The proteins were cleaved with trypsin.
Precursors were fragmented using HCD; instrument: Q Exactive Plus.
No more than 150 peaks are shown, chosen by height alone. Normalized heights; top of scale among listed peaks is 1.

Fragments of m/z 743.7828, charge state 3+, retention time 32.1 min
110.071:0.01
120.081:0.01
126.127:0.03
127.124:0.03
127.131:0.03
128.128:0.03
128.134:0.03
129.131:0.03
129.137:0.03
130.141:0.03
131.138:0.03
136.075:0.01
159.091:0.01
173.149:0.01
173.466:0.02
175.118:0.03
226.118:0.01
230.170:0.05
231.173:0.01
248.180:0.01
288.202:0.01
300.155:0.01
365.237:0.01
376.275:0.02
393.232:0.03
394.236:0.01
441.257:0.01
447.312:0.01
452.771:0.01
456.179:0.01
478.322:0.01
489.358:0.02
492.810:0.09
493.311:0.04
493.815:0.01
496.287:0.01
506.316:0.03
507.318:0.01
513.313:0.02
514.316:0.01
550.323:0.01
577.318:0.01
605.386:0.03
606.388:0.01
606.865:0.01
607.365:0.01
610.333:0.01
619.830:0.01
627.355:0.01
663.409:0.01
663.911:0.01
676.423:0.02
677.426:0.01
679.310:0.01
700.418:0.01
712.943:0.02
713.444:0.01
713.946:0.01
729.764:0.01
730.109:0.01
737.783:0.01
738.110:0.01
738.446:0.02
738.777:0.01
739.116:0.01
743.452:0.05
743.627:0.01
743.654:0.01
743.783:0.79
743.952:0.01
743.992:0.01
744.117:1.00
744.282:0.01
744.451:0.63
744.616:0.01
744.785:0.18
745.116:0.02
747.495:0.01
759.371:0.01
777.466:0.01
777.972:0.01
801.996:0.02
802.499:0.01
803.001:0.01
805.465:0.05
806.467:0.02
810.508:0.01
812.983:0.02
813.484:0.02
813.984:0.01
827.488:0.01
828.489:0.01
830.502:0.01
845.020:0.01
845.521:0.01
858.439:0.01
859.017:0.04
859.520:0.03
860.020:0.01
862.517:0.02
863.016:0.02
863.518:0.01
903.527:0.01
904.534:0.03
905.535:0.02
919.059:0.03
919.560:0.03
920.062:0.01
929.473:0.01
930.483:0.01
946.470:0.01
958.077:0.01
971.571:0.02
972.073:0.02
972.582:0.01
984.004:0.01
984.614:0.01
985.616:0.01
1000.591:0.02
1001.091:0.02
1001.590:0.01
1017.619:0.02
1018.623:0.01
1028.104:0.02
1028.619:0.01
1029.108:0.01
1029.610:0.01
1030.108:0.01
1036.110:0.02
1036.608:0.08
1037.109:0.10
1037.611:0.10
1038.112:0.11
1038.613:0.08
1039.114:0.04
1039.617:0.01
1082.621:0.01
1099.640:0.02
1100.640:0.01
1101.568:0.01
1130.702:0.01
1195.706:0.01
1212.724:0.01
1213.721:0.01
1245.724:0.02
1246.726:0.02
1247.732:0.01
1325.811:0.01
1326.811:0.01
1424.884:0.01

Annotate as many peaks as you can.
175.118 -> y1, 288.202 -> y2, 513.313 -> y4, 627.355 -> y5, 984.614 -> y6, 492.810 -> y6²⁺, 1099.640 -> y7, 550.323 -> y7²⁺, 1212.724 -> y8, 606.865 -> y8²⁺, 1325.811 -> y9, 663.409 -> y9²⁺, 1424.884 -> y10, 712.943 -> y10²⁺, 777.466 -> y11²⁺, 812.983 -> y12²⁺, 862.517 -> y13²⁺, 919.059 -> y14²⁺, 393.232 -> b1, 506.316 -> b2, 605.386 -> b3, 676.423 -> b4, 805.465 -> b5, 904.534 -> b6, 1017.619 -> b7, 1130.702 -> b8, 1245.724 -> b9, 801.996 -> b10²⁺, 859.017 -> b11²⁺, 971.571 -> b13²⁺, 496.287 -> y4-NH3, 610.333 -> y5-NH3, 1082.621 -> y7-NH3, 1195.706 -> y8-NH3, 365.237 -> a1, 478.322 -> a2, 737.783 -> p-H2O³⁺, 738.110 -> p-NH3³⁺, 743.783 -> p³⁺, 226.118 -> int(PQ), 300.155 -> int(VAE), 700.418 -> int(LDK(tmt)N), 136.075 -> Imm-Y, 230.170 -> intact tag, 126.127 -> reporter ion, 127.124 -> reporter ion, 127.131 -> reporter ion, 128.128 -> reporter ion, 128.134 -> reporter ion, 129.131 -> reporter ion, 129.137 -> reporter ion, 130.141 -> reporter ion, 131.138 -> reporter ion, 231.173 -> intact tag iso1, 394.236 -> b1 iso1, 493.311 -> y6²⁺ iso1, 493.815 -> y6²⁺ iso2, 507.318 -> b2 iso1, 514.316 -> y4 iso1, 606.388 -> b3 iso1, 607.365 -> y8²⁺ iso1, 663.911 -> y9²⁺ iso1, 677.426 -> b4 iso1, 713.444 -> y10²⁺ iso1, 713.946 -> y10²⁺ iso2, 738.446 -> p-NH3³⁺ iso1, 738.777 -> p-NH3³⁺ iso2, 739.116 -> p-NH3³⁺ iso3, 744.117 -> p³⁺ iso1, 744.451 -> p³⁺ iso2, 744.785 -> p³⁺ iso3, 777.972 -> y11²⁺ iso1, 802.499 -> b10²⁺ iso1, 803.001 -> b10²⁺ iso2, 806.467 -> b5 iso1, 813.484 -> y12²⁺ iso1, 813.984 -> y12²⁺ iso2, 859.520 -> b11²⁺ iso1, 860.020 -> b11²⁺ iso2, 863.016 -> y13²⁺ iso1, 863.518 -> y13²⁺ iso2, 905.535 -> b6 iso1, 919.560 -> y14²⁺ iso1, 920.062 -> y14²⁺ iso2, 972.073 -> b13²⁺ iso1, 972.582 -> b13²⁺ iso2, 985.616 -> y6 iso1, 1018.623 -> b7 iso1, 1100.640 -> y7 iso1, 1213.721 -> y8 iso1, 1246.726 -> b9 iso1, 1247.732 -> b9 iso2, 1326.811 -> y9 iso1

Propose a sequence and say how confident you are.
- (tmt)-YLVAEVLLDK(tmt)NPQIR (99%)

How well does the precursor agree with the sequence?
From the calculated m/z, 743.7839, an error of -1.5 ppm follows.

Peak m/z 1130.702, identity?
You are looking at b8 at m/z 1130.702, which corresponds to the first 8 residues (YLVAEVLL), charge 1+.

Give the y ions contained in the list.
y1, y2, y4, y5, y6, y7, y8, y9, y10, y11, y12, y13 and y14.